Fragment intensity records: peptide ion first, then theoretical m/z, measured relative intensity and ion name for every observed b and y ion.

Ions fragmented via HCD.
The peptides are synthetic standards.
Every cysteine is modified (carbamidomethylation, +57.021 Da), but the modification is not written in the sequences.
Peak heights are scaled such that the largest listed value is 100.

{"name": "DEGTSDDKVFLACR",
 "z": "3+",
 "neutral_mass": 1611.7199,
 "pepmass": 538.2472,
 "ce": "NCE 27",
 "MZ": [175.119, 245.077, 260.139, 302.098, 333.673, 335.150, 403.146, 406.187, 447.255, 504.768, 519.271, 562.282, 605.798, 656.322, 666.339, 684.832, 765.408, 848.327, 893.503, 947.395, 1008.530, 1094.464],
 "y": [2.0, 26.0, 1.0, 5.0, 2.0, 3.0, 2.0, 16.0, 2.0, 6.0, 19.0, 5.0, 22.0, 12.0, 21.0, 100.0, 7.0, 2.0, 1.0, 3.0, 1.0, 1.0],
 "assignment": ["y1", "b2", "y4²⁺", "b3", "y5²⁺", "y2", "b4", "y3", "y7²⁺", "y8²⁺", "y4", "y9²⁺", "y10²⁺", "y11²⁺", "y5", "y12²⁺", "y6", "b8", "y7", "b9", "y8", "b10"]}

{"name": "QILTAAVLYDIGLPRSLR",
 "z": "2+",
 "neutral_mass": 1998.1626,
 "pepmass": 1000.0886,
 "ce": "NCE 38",
 "MZ": [175.119, 242.150, 288.203, 355.234, 375.235, 456.282, 513.806, 527.319, 595.338, 598.356, 628.389, 651.880, 697.424, 701.414, 736.933, 741.473, 772.451, 798.494, 810.508, 822.975, 879.517, 911.578, 936.059, 1026.605, 1189.669, 1302.753, 1401.821, 1472.858, 1543.896, 1644.943],
 "y": [41.0, 65.0, 7.2, 25.3, 9.6, 100.0, 4.8, 7.2, 4.8, 14.5, 15.7, 9.6, 9.6, 6.0, 6.0, 2.4, 7.2, 12.0, 2.4, 7.2, 16.9, 83.2, 4.8, 9.6, 13.3, 20.5, 8.4, 9.6, 7.2, 4.8],
 "assignment": ["y1", "b2", "y2", "b3", "y3", "b4", "y9²⁺", "b5", "y10²⁺", "b6", "y5", "y11²⁺", "b7", "y12²⁺", "y13²⁺", "y6", "y14²⁺", "y7", "b8", "y15²⁺", "y16²⁺", "y8", "y17²⁺", "y9", "y10", "y11", "y12", "y13", "y14", "y15"]}

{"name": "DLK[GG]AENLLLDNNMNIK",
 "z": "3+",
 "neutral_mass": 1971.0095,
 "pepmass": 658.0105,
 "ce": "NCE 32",
 "MZ": [147.113, 229.118, 260.197, 374.240, 393.193, 449.735, 471.256, 505.280, 506.277, 542.293, 619.323, 620.333, 671.336, 733.366, 734.376, 785.379, 848.393, 898.463, 961.477, 1011.547, 1074.561, 1187.645],
 "y": [33.0, 26.0, 15.0, 25.0, 5.0, 9.0, 30.0, 19.0, 7.0, 6.0, 13.0, 11.0, 24.0, 37.0, 19.0, 31.0, 89.0, 53.0, 100.0, 15.0, 20.0, 5.0],
 "assignment": ["y1", "b2", "y2", "y3", "b6²⁺", "b7²⁺", "b3", "y4", "b8²⁺", "b4", "y5", "b10²⁺", "b5", "y6", "b12²⁺", "b6", "y7", "b7", "y8", "b8", "y9", "y10"]}

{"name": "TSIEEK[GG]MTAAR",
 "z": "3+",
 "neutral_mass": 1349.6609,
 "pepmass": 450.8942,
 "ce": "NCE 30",
 "MZ": [175.119, 189.087, 209.624, 246.156, 275.144, 302.171, 317.193, 396.213, 418.241, 431.214, 460.735, 525.256, 549.281, 560.256, 581.798, 625.314, 791.419, 802.394, 920.462, 1049.504],
 "y": [23.0, 33.0, 2.0, 16.0, 2.0, 4.0, 40.0, 10.0, 100.0, 5.0, 5.0, 13.0, 72.0, 3.0, 12.0, 5.0, 14.0, 4.0, 19.0, 16.0],
 "assignment": ["y1", "b2", "y4²⁺", "y2", "y5²⁺", "b3", "y3", "y6²⁺", "y4", "b4", "y7²⁺", "y8²⁺", "y5", "b5", "y9²⁺", "y10²⁺", "y6", "b6", "y7", "y8"]}

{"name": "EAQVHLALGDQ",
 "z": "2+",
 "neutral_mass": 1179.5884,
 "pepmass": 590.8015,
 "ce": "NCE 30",
 "MZ": [147.076, 201.087, 262.103, 319.125, 329.146, 432.209, 565.273, 678.357, 749.394, 852.457, 862.478, 919.500, 1034.526],
 "y": [100.0, 5.0, 21.0, 10.0, 3.0, 9.0, 8.0, 14.0, 35.0, 5.0, 15.0, 7.0, 14.0],
 "assignment": ["y1", "b2", "y2", "y3", "b3", "y4", "b5", "b6", "b7", "y8", "b8", "b9", "b10"]}

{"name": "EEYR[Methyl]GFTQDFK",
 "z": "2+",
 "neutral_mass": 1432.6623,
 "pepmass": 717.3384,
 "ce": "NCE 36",
 "MZ": [147.113, 259.092, 294.181, 409.208, 588.296, 592.273, 796.362, 842.404, 897.410, 1025.469, 1140.496, 1287.564],
 "y": [37.0, 7.0, 58.0, 8.0, 7.0, 2.0, 9.0, 4.0, 11.0, 8.0, 100.0, 3.0],
 "assignment": ["y1", "b2", "y2", "y3", "y9²⁺", "b4", "b6", "y7", "b7", "b8", "b9", "b10"]}

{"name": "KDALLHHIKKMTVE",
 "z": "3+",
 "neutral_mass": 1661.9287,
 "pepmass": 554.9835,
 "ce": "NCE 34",
 "MZ": [148.060, 244.129, 247.129, 315.166, 339.700, 348.177, 408.230, 424.749, 428.250, 464.772, 479.217, 493.279, 528.819, 541.334, 561.808, 592.867, 607.312, 618.350, 658.387, 674.892, 678.393, 708.911, 710.411, 735.407, 758.445, 767.924, 815.452, 848.491, 928.536, 985.550, 1056.631, 1122.609],
 "y": [100.0, 18.3, 43.3, 5.0, 5.0, 5.0, 18.3, 1.7, 10.0, 5.0, 3.3, 45.0, 6.7, 13.3, 36.7, 6.7, 13.3, 13.3, 6.7, 5.0, 40.0, 10.0, 26.7, 25.0, 5.0, 50.0, 5.0, 15.0, 8.3, 11.7, 3.3, 5.0],
 "assignment": ["y1", "b2", "y2", "b3", "b6²⁺", "y3", "b7²⁺", "y7²⁺", "b4", "b8²⁺", "y4", "y8²⁺", "b9²⁺", "b5", "y9²⁺", "b10²⁺", "y5", "y10²⁺", "b11²⁺", "y11²⁺", "b6", "b12²⁺", "y12²⁺", "y6", "b13²⁺", "y13²⁺", "b7", "y7", "b8", "y8", "b9", "y9"]}

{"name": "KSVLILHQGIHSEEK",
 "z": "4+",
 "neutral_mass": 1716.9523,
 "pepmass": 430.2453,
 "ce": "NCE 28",
 "MZ": [147.113, 216.134, 246.619, 276.155, 315.148, 315.203, 355.509, 393.204, 396.261, 400.201, 405.198, 409.584, 428.287, 430.898, 438.594, 460.290, 464.230, 468.593, 481.609, 488.801, 492.230, 501.616, 524.623, 530.626, 532.760, 541.371, 545.343, 589.302, 613.872, 629.289, 645.844, 654.455, 702.386, 742.373, 751.920, 799.394, 927.453, 1064.512, 1177.596],
 "y": [19.8, 2.5, 2.5, 25.9, 14.8, 3.7, 27.1, 11.1, 2.5, 4.9, 4.9, 6.2, 21.0, 12.3, 2.5, 3.7, 9.9, 23.5, 6.2, 11.1, 43.2, 8.6, 9.9, 32.1, 100.0, 25.9, 6.2, 74.1, 2.5, 14.8, 50.6, 9.9, 91.4, 2.5, 2.5, 21.0, 16.1, 6.2, 2.5],
 "assignment": ["y1", "b2", "y4²⁺", "y2", "y5²⁺", "b3", "y9³⁺", "y10³⁺", "b7²⁺", "y7²⁺", "y3", "b11³⁺", "b4", "y11³⁺", "b12³⁺", "b8²⁺", "y8²⁺", "y12³⁺", "b13³⁺", "b9²⁺", "y4", "y13³⁺", "b14³⁺", "y14³⁺", "y9²⁺", "b5", "b10²⁺", "y10²⁺", "b11²⁺", "y5", "y11²⁺", "b6", "y12²⁺", "y6", "y13²⁺", "y7", "y8", "y9", "y10"]}

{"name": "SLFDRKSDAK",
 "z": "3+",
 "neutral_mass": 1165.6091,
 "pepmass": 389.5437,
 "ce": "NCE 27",
 "MZ": [147.113, 201.123, 218.150, 352.706, 410.220, 420.209, 475.241, 483.754, 540.296],
 "y": [5.0, 9.0, 24.0, 7.0, 6.0, 2.0, 18.0, 100.0, 11.0],
 "assignment": ["y1", "b2", "y2", "y6²⁺", "y7²⁺", "y4", "b8²⁺", "y8²⁺", "y9²⁺"]}